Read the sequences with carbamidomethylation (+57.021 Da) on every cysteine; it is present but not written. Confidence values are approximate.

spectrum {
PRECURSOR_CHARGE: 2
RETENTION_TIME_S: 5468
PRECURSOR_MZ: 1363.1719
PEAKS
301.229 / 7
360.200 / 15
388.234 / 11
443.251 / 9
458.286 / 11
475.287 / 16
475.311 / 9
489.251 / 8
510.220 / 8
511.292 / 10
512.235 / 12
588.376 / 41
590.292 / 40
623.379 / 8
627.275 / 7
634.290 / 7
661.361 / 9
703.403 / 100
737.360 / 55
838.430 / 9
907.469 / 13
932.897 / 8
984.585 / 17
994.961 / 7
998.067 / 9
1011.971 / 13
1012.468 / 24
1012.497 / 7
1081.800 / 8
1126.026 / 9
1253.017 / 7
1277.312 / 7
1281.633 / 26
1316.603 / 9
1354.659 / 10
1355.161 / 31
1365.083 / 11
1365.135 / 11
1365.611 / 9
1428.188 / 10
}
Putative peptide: FITILDPAIDSEEPNYAVFTEGQR
Confidence: 0.90
Chemical formula: C123H185N29O41
Mass error: +0.4 ppm
Matched intensity: 62%
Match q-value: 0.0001
Order not shown by the fragments: F1-I4, P7-I9, D10-E13, P14-Y16, A17-V18, G22-R24
Identified fragments:
| m/z | ion |
|---|---|
| 360.200 | y3+ |
| 443.251 | int TILD |
| 475.287 | b4+ |
| 489.251 | y4+ |
| 588.376 | b5+ |
| 590.292 | y5+ |
| 703.403 | b6+ |
| 737.360 | y6+ |
| 907.469 | y8+ |
| 984.585 | b9+ |
| 1011.971 | y18++ |
| 1012.468 | y18++ M+1 |
| 1126.026 | y20++ |
| 1281.633 | y11+ |
| 1354.659 | parent-NH3++ |

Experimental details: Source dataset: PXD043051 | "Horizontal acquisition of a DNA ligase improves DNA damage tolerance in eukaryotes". Sample origin: Adineta vaga. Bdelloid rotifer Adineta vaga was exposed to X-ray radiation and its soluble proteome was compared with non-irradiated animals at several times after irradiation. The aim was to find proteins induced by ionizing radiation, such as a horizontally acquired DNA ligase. Digest: trypsin. MS/MS acquired on timsTOF Pro.